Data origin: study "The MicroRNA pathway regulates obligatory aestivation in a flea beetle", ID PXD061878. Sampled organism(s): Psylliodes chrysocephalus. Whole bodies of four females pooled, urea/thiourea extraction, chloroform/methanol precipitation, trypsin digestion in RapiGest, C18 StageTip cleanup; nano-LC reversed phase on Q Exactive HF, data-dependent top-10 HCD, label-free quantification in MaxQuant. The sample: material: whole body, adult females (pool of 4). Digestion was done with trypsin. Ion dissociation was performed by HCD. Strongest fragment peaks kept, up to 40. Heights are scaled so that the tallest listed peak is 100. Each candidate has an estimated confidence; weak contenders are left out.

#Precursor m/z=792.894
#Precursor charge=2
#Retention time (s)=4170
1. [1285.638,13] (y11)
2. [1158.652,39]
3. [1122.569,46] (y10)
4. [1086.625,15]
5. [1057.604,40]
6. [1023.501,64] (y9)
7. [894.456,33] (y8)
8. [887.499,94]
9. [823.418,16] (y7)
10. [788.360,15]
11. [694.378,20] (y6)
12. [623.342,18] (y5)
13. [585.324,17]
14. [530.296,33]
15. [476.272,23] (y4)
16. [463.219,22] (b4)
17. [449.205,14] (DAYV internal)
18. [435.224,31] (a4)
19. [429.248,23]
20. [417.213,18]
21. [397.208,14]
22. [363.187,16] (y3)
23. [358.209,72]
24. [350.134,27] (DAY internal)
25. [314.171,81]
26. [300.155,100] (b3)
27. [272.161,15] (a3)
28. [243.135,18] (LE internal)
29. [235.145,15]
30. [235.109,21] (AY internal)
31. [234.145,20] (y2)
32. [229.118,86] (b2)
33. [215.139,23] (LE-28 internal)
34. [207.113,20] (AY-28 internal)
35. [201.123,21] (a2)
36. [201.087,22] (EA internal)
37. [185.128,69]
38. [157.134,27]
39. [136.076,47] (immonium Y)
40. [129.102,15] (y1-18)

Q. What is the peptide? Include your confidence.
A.
1. LDAYVEAEAFLESK | firm, 99%
Likely interfering peptide: IAELTGLPFITAPNK/2 at m/z 792.95, with b2 185.128, b3 314.171, y3 358.209, y4 429.248, y5 530.296, b6 585.324, y8 887.499, y10 1057.604, y11 1158.652